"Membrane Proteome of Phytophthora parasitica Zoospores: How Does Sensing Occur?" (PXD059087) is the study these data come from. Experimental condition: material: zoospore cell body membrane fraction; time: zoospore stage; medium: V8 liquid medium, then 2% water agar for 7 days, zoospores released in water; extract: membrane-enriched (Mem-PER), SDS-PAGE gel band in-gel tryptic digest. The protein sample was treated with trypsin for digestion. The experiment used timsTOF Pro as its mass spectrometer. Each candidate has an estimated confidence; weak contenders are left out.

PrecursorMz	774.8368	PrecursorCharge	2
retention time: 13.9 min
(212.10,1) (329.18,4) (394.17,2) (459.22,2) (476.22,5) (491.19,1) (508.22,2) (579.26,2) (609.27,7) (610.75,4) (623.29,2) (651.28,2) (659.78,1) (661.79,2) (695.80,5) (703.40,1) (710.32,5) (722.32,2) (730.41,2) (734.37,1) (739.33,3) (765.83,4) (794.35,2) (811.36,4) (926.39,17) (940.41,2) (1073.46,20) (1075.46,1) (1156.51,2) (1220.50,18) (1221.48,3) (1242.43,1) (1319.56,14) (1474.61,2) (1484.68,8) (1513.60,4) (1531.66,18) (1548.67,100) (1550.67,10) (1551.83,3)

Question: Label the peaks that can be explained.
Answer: 394.17 = y3 +SC[+57.0215]K, 508.22 = y4 +N, 609.27 = y5 +T, 710.32 = y6 +T, 811.36 = y7 +T, 926.39 = y8 +D, 1073.46 = y9 +F, 1220.50 = y10 +M[+15.9949], 610.75 = y10(2+), 1319.56 = y11 +V, 695.80 = y12(2+) +A, 739.33 = y13(2+) +S, 329.18 = b4, 476.22 = b5 +M[+15.9949], 623.29 = b6 +F, 940.41 = b9 +DTT, 491.19 = y4-17, 651.28 = y11-18(2+), 212.10 = b3-18, 765.83 = precursor-18(2+), 1548.67 = precursor

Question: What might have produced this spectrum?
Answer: ASAVM[+15.9949]FDTTTNSC[+57.0215]K (99%)

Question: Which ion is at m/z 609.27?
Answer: m/z 609.27 is assigned as y5, that is, the last 5 residues (TNSCK), charge 1+.

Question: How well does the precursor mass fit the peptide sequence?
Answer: The calculated m/z comes out at 774.8371, for an error of -0.4 ppm.